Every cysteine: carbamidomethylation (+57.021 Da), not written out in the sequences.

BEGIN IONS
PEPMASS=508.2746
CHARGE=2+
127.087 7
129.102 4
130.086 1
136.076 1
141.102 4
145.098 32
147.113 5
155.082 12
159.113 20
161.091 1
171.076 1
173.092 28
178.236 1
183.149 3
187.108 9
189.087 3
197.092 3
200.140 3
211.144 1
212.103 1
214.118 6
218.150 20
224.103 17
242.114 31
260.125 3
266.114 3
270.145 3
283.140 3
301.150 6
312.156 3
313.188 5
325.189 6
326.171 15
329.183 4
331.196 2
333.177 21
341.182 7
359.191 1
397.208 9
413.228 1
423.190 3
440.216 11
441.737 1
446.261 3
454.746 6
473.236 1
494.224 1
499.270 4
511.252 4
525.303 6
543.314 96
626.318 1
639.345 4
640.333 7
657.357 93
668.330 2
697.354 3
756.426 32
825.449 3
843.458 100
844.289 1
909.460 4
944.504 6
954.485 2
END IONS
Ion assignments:
147.113 → y1
218.150 → y2
333.177 → y3
446.261 → y4
543.314 → y5
657.357 → y6
329.183 → y6^2
756.426 → y7
843.458 → y8
944.504 → y9
173.092 → b2
260.125 → b3
359.191 → b4
473.236 → b5
129.102 → y1-H2O
130.086 → y1-NH3
200.140 → y2-H2O
525.303 → y5-H2O
639.345 → y6-H2O
640.333 → y6-NH3
825.449 → y8-H2O
413.228 → y8-H2O^2
155.082 → b2-H2O
242.114 → b3-H2O
341.182 → b4-H2O
145.098 → a2
331.196 → a4
499.270 → precursor-H2O^2
159.113 → SV-CO internal
161.091 → TS-CO internal
171.076 → TS-H2O internal
183.149 → PI-CO internal
187.108 → SV internal
189.087 → TS internal
211.144 → PI internal
212.103 → NP internal
214.118 → VN internal
283.140 → SVN-H2O internal
301.150 → SVN internal
325.189 → NPI internal
326.171 → PID internal
397.208 → PIDA internal
440.216 → NPID internal
Sequences that fit:
- ATSVNPIDAK | almost certain, 99%
Mods: none
Molecular formula: C43H74N12O16
Monoisotopic mass: 1014.5346 Da
Error: +0.1 ppm
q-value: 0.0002
From protein: Uncharacterized protein LOC113492085 (LOC113492085, A0A7E5VA75)
Position in protein: 46-55
Taxon: Trichoplusia ni

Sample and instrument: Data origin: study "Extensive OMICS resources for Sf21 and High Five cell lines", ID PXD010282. Species listed for the study: Spodoptera frugiperda and Trichoplusia ni. The proteins had been digested by trypsin. Fragment peaks have been charge-reduced to 1+ wherever their charge could be determined.